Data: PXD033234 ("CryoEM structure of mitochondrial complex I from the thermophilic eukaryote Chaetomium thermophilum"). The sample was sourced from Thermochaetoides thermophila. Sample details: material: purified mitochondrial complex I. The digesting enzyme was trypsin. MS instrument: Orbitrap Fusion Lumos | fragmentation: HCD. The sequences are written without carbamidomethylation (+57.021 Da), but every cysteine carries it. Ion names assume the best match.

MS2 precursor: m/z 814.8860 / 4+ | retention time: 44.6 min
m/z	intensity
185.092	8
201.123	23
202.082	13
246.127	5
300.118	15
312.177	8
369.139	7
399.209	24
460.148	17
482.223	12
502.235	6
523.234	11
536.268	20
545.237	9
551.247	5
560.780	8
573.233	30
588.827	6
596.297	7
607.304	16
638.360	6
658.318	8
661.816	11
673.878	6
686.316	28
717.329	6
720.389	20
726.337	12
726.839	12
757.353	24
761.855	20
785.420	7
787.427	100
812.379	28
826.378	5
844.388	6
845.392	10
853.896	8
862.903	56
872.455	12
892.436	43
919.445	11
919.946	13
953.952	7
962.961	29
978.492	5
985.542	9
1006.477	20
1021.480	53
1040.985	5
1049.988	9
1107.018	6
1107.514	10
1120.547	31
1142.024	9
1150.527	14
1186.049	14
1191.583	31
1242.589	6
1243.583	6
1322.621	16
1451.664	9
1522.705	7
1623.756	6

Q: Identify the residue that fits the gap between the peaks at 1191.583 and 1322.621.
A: The two peaks differ by 131.038; this matches methionine (M), residue mass 131.040.

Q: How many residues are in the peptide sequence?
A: Its length is 31 residues.

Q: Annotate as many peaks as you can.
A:
312.177	y2 +HR
399.209	y3 +S
536.268	y4 +H
607.304	y5 +A
720.389	y6 +L
892.436	y8 +GD
1021.480	y9 +E
1120.547	y10 +V
560.780	y10++
1191.583	y11 +A
596.297	y11++
1322.621	y12 +M
661.816	y12++
1451.664	y13 +E
726.337	y13++
1522.705	y14 +A
761.855	y14++
1623.756	y15 +T
812.379	y15++
862.903	y16++ +T
919.445	y17++ +L
962.961	y18++ +S
1006.477	y19++ +S
1049.988	y20++ +S
1107.018	y21++ +N
1150.527	y22++ +S
1186.049	y23++ +A
1242.589	y24++ +L
201.123	b2 +SL
502.235	y9-H2O++
717.329	y13-H2O++
853.896	y16-H2O++
953.952	y18-H2O++
1040.985	y20-H2O++
1142.024	y22-NH3++
482.223	b5-H2O
185.092	int(PS)
202.082	int(SN)
300.118	int(PSD)
460.148	int(PSDC)
573.233	int(PSDCI)
686.316	int(PSDCIL)
726.839	y13++ isotope
919.946	y17++ isotope
1107.514	y21++ isotope

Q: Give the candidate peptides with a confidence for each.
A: SLPSDCILASNSSSLTTAEMAVEGDLAHSHR (99%)